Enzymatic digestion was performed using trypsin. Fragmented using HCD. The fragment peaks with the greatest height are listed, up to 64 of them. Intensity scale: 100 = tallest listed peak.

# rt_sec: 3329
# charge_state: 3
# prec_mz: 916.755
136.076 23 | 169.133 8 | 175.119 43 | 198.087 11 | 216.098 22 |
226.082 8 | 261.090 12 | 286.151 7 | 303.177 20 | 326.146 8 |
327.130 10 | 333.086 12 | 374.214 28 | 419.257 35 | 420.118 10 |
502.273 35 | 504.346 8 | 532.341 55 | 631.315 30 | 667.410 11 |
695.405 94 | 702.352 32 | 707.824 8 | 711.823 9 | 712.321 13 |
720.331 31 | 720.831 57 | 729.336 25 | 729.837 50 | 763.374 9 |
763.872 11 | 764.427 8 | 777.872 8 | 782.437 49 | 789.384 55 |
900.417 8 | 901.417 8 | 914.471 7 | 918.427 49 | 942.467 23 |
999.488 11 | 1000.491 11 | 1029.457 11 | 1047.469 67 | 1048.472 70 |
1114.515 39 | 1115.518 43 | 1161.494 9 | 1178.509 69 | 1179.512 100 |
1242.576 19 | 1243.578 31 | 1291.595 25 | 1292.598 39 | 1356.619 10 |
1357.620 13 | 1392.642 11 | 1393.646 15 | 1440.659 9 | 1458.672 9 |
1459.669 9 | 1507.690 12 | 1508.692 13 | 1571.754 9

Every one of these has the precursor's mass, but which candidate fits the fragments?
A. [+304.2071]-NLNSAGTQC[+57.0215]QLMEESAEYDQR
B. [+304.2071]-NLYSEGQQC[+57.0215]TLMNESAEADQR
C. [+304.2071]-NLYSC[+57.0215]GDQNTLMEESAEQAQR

Answer: C

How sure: confident
Marked peaks:
ion	m/z
y10 isotope	1179.512
b3	695.405
y9 isotope	1048.472
y10	1178.509
y9	1047.469
y7	789.384
b2	532.341
y8	918.427
b4	782.437
y1	175.119
b7 isotope	1115.518
b7	1114.515
y11 isotope	1292.598
y4	502.273
b1	419.257
y6	702.352
y5	631.315
y3	374.214
y11	1291.595
Imm-Y	136.076
b5	942.467
internal-NT	216.098
y2	303.177
b8	1242.576
y12 isotope	1393.646
b9 isotope	1357.620
internal-C[+57.0215]GD	333.086
internal-ME	261.090
y9-H2O	1029.457
b6 isotope	1000.491
a3	667.410
internal-NT-H2O	198.087
y12	1392.642
b6	999.488
internal-SC[+57.0215]GD	420.118
b9	1356.619
y8-H2O isotope	901.417
y8-H2O	900.417
b4-H2O	764.427
a2	504.346
a5	914.471
y2-NH3	286.151